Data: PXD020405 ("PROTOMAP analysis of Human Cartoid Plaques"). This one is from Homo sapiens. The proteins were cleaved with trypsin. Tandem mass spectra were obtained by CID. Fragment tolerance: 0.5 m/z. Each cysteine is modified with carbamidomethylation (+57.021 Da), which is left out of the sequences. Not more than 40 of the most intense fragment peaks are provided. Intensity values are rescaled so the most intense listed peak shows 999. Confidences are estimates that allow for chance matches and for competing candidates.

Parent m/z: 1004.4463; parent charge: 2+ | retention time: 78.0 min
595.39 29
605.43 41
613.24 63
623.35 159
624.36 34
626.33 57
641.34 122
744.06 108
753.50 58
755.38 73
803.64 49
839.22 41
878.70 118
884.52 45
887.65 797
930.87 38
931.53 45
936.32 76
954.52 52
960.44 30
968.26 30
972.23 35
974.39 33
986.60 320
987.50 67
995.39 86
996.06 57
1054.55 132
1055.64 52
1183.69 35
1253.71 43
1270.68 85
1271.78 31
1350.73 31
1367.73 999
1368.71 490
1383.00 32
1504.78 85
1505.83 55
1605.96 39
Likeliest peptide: FSPATHPSEGLEENYCR[Methyl]
Confidence in the match: 45%
Next best: FSPATHPSEGLEE[Methyl]NYCR (confidence 40%); something unlisted (confidence 15%)
From protein: Plasminogen (PLG, P00747) | Location: 137-153
Interpreted peaks, assuming the first:
595.39 29 ?
605.43 41 ?
613.24 63 ?
623.35 159 b6-18
624.36 34 ?
626.33 57 y4
641.34 122 b6
744.06 108 y12-18^2+
753.50 58 ?
755.38 73 y5
803.64 49 y13^2+
839.22 41 ?
878.70 118 y15-18^2+
884.52 45 y6
887.65 797 y15^2+
930.87 38 ?
931.53 45 ?
936.32 76 ?
954.52 52 b9
960.44 30 ?
968.26 30 ?
972.23 35 ?
974.39 33 ?
986.60 320 ?
987.50 67 ?
995.39 86 prec-18^2+
996.06 57 ?
1054.55 132 y8
1055.64 52 y8 isotope
1183.69 35 y9
1253.71 43 b12
1270.68 85 y10
1271.78 31 y10 isotope
1350.73 31 y11-17
1367.73 999 y11
1368.71 490 y11 isotope
1383.00 32 ?
1504.78 85 y12
1505.83 55 y12 isotope
1605.96 39 ?